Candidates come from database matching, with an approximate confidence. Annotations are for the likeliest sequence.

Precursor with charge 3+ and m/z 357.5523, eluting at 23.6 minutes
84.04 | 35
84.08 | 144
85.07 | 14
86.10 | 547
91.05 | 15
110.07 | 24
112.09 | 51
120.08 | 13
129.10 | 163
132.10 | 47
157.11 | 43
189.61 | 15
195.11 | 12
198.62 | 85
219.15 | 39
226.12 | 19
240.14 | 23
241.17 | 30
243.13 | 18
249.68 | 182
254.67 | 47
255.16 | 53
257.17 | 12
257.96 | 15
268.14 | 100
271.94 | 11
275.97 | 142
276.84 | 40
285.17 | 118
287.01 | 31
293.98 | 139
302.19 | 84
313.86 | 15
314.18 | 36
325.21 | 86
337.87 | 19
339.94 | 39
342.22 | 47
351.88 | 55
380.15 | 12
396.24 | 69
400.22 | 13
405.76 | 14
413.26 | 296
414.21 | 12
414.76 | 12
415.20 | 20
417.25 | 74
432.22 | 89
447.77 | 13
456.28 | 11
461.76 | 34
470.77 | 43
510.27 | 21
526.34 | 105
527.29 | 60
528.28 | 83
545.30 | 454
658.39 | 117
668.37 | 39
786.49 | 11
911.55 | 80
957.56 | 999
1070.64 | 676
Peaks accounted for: 132.10 y1 +L, 417.25 y3 +RE, 545.30 y4 +Q, 658.39 y5 +I, 285.17 b2 +RQ, 413.26 b3 +K, 526.34 b4 +I, 405.76 b6 2+ +QR, 243.13 y2-H2O, 400.22 y3-NH3, 527.29 y4-H2O, 528.28 y4-NH3, 268.14 b2-NH3, 396.24 b3-NH3, 198.62 b3-NH3 2+, 254.67 b4-H2O 2+, 255.16 b4-NH3 2+, 461.76 b7-NH3 2+, 257.17 a2, 351.88 parent-NH3 3+, 1070.64 parent, 414.21 internal QRE, 84.04 imm E-H2O, 84.08 imm K-NH3, 86.10 imm L/I, 112.09 imm R-NH3
Sequences that fit:
1. RQKIQREL (99%)
Modified residues: none; Precursor mass error: -0.5 ppm; Explained intensity: 56%; Backbone bonds with an ion: 6 of 7; From protein: Zinc finger CCCH domain-containing protein 13 (ZC3H13, Q5T200); Residues: 170-177; Organism: Homo sapiens; Stretches of unproven order: R1-Q2

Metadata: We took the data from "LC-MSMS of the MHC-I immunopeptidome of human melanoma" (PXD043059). Derived from Homo sapiens. Conditions of this sample: extract: MHC class I immunoprecipitated peptides. No protease was used to prepare these peptides. MS/MS acquired on orbitrap.